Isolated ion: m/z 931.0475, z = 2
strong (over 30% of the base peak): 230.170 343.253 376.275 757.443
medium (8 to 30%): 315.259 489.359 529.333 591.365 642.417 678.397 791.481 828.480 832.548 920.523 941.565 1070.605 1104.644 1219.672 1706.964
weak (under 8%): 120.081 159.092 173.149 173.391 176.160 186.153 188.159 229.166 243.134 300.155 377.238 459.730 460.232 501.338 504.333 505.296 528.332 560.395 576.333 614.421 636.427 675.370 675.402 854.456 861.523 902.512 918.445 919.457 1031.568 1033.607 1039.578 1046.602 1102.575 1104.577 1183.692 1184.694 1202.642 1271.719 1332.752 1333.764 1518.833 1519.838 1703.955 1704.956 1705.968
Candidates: {"(tmt)-LWLDAIELSSQK(tmt)": "99%"}
Precursor mass error: +2.3 ppm; Explained intensity: 76%; Cleavages seen: 11 of 11; Order not fixed by the main ion series: none
Explained peaks: 159.092 [W immonium], 230.170 [whole tag], 243.134 [internal IE], 300.155 [internal LDA], 315.259 [a1+], 343.253 [b1+], 376.275 [y1+], 501.338 [a2+], 504.333 [y2+], 529.333 [b2+], 591.365 [y3+], 614.421 [a3+], 642.417 [b3+], 678.397 [y4+], 757.443 [b4+], 791.481 [y5+], 828.480 [b5+], 902.512 [y6-H2O+], 920.523 [y6+], 941.565 [b6+], 1033.607 [y7+], 1070.605 [b7+], 1104.644 [y8+], 1183.692 [b8+], 1184.694 [b8+ isotope], 1202.642 [y9-NH3+], 1219.672 [y9+], 1332.752 [y10+], 1333.764 [y10+ isotope], 1518.833 [y11+]
Likely interfering peptide: (tmt)-LANM(ox)NEIAVQLTSLGQTEAALK(tmt)/3 at m/z 930.52, with 489.359 [y2+], 528.332 [b3+], 560.395 [y3+], 675.370 [b4+], 861.523 [y6+], 1046.602 [y8+], 1102.575 [b8+]

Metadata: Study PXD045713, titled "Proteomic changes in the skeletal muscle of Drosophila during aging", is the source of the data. The analysed material came from Drosophila melanogaster. The sample: run type: fraction series; strain: w1118; material: thorax (skeletal muscle), male; mixed conditions: age 1 week and 8 weeks; fraction: 10. Proteolysis: trypsin. The instrument in this experiment was Orbitrap Fusion; ions were fragmented by HCD.